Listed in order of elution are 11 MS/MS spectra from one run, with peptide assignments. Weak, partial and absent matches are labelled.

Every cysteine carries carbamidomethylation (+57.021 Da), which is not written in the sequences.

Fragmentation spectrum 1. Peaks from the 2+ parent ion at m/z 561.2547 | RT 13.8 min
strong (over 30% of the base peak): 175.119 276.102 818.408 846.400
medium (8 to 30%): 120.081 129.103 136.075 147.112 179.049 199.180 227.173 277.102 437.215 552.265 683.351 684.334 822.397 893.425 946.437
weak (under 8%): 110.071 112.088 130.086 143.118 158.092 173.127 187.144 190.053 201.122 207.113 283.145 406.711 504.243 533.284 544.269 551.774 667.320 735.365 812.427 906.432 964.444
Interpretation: RAETPAGYPC, 40%; anything else, 60%
Observed mass: 1120.495 Da
Fragment assignments: 179.049 [y1]; 276.102 [y2]; 683.351 [b7]; 846.400 [b8]; 112.088 [imm. R-NH3]; 136.075 [imm. Y]

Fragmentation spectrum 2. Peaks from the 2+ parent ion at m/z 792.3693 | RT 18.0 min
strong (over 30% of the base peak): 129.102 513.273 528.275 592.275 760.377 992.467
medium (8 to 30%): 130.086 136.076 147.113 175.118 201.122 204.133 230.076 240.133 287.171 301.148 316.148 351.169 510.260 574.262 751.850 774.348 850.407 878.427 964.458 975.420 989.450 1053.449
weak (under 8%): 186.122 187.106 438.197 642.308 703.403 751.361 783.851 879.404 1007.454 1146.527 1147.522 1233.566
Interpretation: RLQDW(ox)YNPGSM(ox)GK, 75%; anything else, 25%
Observed mass: 1582.724 Da
Fragment assignments: 147.113 [y1]; 204.133 [y2]; 351.169 [y3]; 438.197 [y4]; 592.275 [y6]; 513.273 [b4]; 878.427 [b6]; 992.467 [b7]; 1146.527 [b9]; 1233.566 [b10]; 129.102 [y1-H2O]; 130.086 [y1-NH3]; 186.122 [y2-H2O]; 187.106 [y2-NH3]; 287.171 [y3-CH4SO]; 528.275 [y6-CH4SO]; 574.262 [y6-H2O]; 1007.454 [y9-CH4SO]; 1053.449 [y9-H2O]; 975.420 [b7-NH3]; 964.458 [a7]; 783.851 [prec-NH3²⁺]; 136.076 [imm. Y]; 1147.522 [b9 13C]

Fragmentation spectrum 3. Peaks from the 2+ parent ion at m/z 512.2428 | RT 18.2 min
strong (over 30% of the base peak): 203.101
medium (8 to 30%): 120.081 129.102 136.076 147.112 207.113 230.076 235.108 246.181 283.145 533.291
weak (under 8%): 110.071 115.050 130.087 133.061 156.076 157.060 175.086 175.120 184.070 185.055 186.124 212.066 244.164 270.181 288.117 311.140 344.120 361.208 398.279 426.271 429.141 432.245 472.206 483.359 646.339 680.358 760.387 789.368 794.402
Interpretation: NN(deam)NFTADVK, 55%; N(deam)NNFTADVK, 40%
Too few site-determining ions to place the modification firmly.
Observed mass: 1022.471 Da
Fragment assignments (top candidate): 147.112 [y1]; 246.181 [y2]; 361.208 [y3]; 432.245 [y4]; 533.291 [y5]; 680.358 [y6]; 794.402 [y7]; 230.076 [b2]; 344.120 [b3]; 129.102 [y1-H2O]; 130.087 [y1-NH3]; 212.066 [b2-H2O]; 288.117 [internal TAD]; 120.081 [imm. F]

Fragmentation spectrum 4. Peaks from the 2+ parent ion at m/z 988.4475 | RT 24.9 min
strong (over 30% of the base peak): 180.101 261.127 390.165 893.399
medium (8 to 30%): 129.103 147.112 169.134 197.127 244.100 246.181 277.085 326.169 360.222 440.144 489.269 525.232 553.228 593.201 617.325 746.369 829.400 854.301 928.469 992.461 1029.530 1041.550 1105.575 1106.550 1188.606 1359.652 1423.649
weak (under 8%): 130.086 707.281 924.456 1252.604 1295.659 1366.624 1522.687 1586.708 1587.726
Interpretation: LM(ox)EYGNM(diox)LVMEQENVK, 45%; LM(ox)EYGNMLVM(diox)EQENVK, 45%
Too few site-determining ions to place the modification firmly.
Observed mass: 1974.880 Da
Fragment assignments (top candidate): 147.112 [y1]; 246.181 [y2]; 360.222 [y3]; 489.269 [y4]; 617.325 [y5]; 746.369 [y6]; 1252.604 [y10]; 1366.624 [y11]; 1423.649 [y12]; 1586.708 [y13]; 261.127 [b2]; 390.165 [b3]; 553.228 [b4]; 129.103 [y1-H2O]; 130.086 [y1-NH3]; 197.127 [b2-CH4SO]; 326.169 [b3-CH4SO]; 707.281 [b6-NH3]; 525.232 [a4]; 277.085 [internal M(ox)E]; 440.144 [internal M(ox)EY]

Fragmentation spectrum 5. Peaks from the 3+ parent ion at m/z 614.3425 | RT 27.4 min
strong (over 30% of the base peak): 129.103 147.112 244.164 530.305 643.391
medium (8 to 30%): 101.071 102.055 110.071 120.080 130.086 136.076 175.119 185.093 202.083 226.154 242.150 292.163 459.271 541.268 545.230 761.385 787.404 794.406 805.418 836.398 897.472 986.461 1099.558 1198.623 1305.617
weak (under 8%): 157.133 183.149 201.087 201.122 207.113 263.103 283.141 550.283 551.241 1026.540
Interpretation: VM(diox)LRPASPGTGVIAGGAVR, 40%; anything else, 60%
Observed mass: 1840.006 Da
Fragment assignments: 175.119 [y1]; 459.271 [y5]; 530.305 [y6]; 643.391 [y7]; 263.103 [b2]; 1099.558 [b11]; 550.283 [b11²⁺]; 1198.623 [b12]; 242.150 [internal IAG]

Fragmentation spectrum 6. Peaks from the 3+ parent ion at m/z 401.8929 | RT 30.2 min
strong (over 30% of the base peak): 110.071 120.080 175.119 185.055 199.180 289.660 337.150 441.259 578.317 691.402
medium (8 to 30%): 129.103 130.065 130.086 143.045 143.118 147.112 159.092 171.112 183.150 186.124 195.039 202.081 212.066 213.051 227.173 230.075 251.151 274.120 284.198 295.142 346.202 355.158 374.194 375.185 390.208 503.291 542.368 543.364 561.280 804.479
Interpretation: DNGLLLHIH(ox)R, 70%; anything else, 30%
Observed mass: 1202.657 Da
Fragment assignments: 175.119 [y1]; 441.259 [y3]; 578.317 [y4]; 289.660 [y4²⁺]; 691.402 [y5]; 346.202 [y5²⁺]; 804.479 [y6]; 230.075 [b2]; 561.280 [y4-NH3]; 212.066 [b2-H2O]; 213.051 [b2-NH3]; 202.081 [a2]; 143.118 [internal GL-CO]; 171.112 [internal GL]; 199.180 [internal LL-CO]; 227.173 [internal LL]; 251.151 [internal LH]; 284.198 [internal GLL]; 110.071 [imm. H]

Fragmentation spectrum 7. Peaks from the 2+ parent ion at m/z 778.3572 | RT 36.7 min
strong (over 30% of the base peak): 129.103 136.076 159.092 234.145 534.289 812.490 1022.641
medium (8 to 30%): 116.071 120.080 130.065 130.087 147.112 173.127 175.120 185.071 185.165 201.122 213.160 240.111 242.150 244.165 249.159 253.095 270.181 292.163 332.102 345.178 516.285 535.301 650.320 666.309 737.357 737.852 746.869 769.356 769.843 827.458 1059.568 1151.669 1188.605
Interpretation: W(ox)MQDSLITW(ox)ESK, 20%; W(ox)M(ox)QDSLITWESK, 15%; WM(ox)QDSLITW(ox)ESK, 5%; anything else, 60%
Too few site-determining ions to place the modification firmly.
Observed mass: 1554.700 Da
Fragment assignments (top candidate): 147.112 [y1]; 234.145 [y2]; 666.309 [y5]; 129.103 [y1-H2O]; 130.087 [y1-NH3]; 345.178 [y3-H2O]; 769.356 [prec-H2O²⁺]; 769.843 [prec-NH3²⁺]; 159.092 [imm. W]

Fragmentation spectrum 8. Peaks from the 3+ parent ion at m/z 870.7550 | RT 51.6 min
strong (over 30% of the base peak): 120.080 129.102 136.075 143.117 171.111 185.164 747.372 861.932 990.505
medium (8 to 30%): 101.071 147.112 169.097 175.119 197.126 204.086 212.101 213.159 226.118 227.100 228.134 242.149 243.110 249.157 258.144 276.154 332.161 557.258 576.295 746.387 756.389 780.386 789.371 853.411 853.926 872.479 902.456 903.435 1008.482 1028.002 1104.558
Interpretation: GLAGSGNPAYP(ox)GGPFFNPLGFGKDEK, 30%; GLAGSGNPAYPGGP(ox)FFNPLGFGKDEK, 5%; anything else, 65%
Too few site-determining ions to place the modification firmly.
Observed mass: 2609.243 Da
Fragment assignments (top candidate): 147.112 [y1]; 276.154 [y2]; 576.295 [y5]; 780.386 [y7]; 990.505 [y9]; 1104.558 [y10]; 861.932 [y16²⁺]; 171.111 [b2]; 242.149 [b3]; 557.258 [b7]; 129.102 [y1-H2O]; 258.144 [y2-H2O]; 853.411 [y16-NH3²⁺]; 143.117 [a2]; 169.097 [internal PA]; 212.101 [internal NP]; 332.161 [internal PAY]; 120.080 [imm. F]; 136.075 [imm. Y]

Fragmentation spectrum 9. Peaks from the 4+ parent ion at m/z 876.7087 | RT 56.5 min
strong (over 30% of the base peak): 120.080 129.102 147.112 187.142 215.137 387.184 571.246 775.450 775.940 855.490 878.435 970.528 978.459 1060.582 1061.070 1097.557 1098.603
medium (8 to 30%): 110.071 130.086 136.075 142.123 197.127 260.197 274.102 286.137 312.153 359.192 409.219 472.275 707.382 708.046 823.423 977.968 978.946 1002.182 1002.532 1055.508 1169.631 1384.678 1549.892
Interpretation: ITN(deam)GLDFEDKLHPGGPFDPLGLAKDPEQGALLK, 85%; anything else, 15%
Precursor error: +2.1 ppm; Observed mass: 3502.806 Da
Fragment assignments: 147.112 [y1]; 260.197 [y2]; 187.142 [y3²⁺]; 855.490 [y8]; 970.528 [y9]; 1098.603 [y10]; 1169.631 [y11]; 1549.892 [y15]; 775.450 [y15²⁺]; 1060.582 [y21²⁺]; 707.382 [y21³⁺]; 1002.182 [y28³⁺]; 215.137 [b2]; 387.184 [b4]; 1384.678 [b12]; 977.968 [b18²⁺]; 129.102 [y1-H2O]; 130.086 [y1-NH3]; 197.127 [b2-H2O]; 312.153 [b3-H2O]; 359.192 [a4]; 274.102 [internal TN(deam)G]; 286.137 [internal N(deam)GL]; 571.246 [internal PGGPFD]; 110.071 [imm. H]; 120.080 [imm. F]

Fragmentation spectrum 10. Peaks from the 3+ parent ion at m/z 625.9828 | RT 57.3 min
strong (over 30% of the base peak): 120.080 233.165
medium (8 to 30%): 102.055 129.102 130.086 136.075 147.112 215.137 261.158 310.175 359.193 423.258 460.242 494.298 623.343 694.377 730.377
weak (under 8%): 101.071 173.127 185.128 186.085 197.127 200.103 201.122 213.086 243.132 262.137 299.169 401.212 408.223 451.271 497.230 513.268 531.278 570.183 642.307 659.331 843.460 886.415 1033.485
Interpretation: EIGQSLEEFLAQATPDK, 99%
Precursor error: +0.2 ppm; Observed mass: 1874.927 Da; Specificity: one end was not made by the enzyme
Fragment assignments: 147.112 [y1]; 262.137 [y2]; 359.193 [y3]; 460.242 [y4]; 531.278 [y5]; 659.331 [y6]; 730.377 [y7]; 843.460 [y8]; 243.132 [b2]; 886.415 [b8]; 1033.485 [b9]; 129.102 [y1-H2O]; 130.086 [y1-NH3]; 513.268 [y5-H2O]; 642.307 [y6-NH3]; 497.230 [b5-H2O]; 102.055 [a1]; 215.137 [a2]; 173.127 [internal SL-CO]; 185.128 [internal LA]; 186.085 [internal GQ]; 200.103 [internal AQ]; 201.122 [internal SL]; 213.086 [internal PD]; 233.165 [internal FL-CO]; 261.158 [internal FL]; 299.169 [internal IGQ]; 101.071 [imm. Q]; 120.080 [imm. F]

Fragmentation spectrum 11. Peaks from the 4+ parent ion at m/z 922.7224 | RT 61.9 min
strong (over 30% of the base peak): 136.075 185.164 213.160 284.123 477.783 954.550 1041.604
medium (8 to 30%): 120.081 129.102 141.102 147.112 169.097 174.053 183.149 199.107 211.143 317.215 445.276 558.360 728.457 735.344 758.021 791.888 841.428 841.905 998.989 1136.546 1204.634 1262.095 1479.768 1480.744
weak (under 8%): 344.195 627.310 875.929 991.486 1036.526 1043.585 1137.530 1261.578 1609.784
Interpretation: VLPADPFVINHPDEHLVSVEGW(diox)YSPEGIIQGIK, 35%; anything else, 65%
Observed mass: 3686.860 Da
Fragment assignments: 147.112 [y1]; 317.215 [y3]; 445.276 [y4]; 558.360 [y5]; 728.457 [y7]; 954.550 [y9]; 477.783 [y9²⁺]; 1041.604 [y10]; 1204.634 [y11]; 1479.768 [y13]; 213.160 [b2]; 841.428 [b15²⁺]; 129.102 [y1-H2O]; 185.164 [a2]; 141.102 [internal PA-CO]; 169.097 [internal PA]; 183.149 [internal LP-CO]; 211.143 [internal LP]; 284.123 [internal PAD]; 344.195 [internal PFV]; 627.310 [internal PADPFV]; 120.081 [imm. F]; 136.075 [imm. Y]

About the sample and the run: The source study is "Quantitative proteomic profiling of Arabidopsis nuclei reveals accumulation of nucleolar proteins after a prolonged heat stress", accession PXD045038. Sampled organism(s): Arabidopsis thaliana. The study asks how heat stress changes the nuclear proteome of Arabidopsis seedlings. Nuclei were isolated from 15-day-old Col-0 seedlings at 22 °C, after 37 °C for 4 h or 24 h, and after 24 h recovery at 22 °C, with three biological replicates each, and analysed by label-free quantification. Conditions of this sample: strain: Col-0; material: seedling nuclei; time: 15-day-old seedlings; medium: MS medium with 1% sucrose; extract: nuclear protein extract. The digest was prepared with trypsin. Acquisition was done on Q Exactive Plus.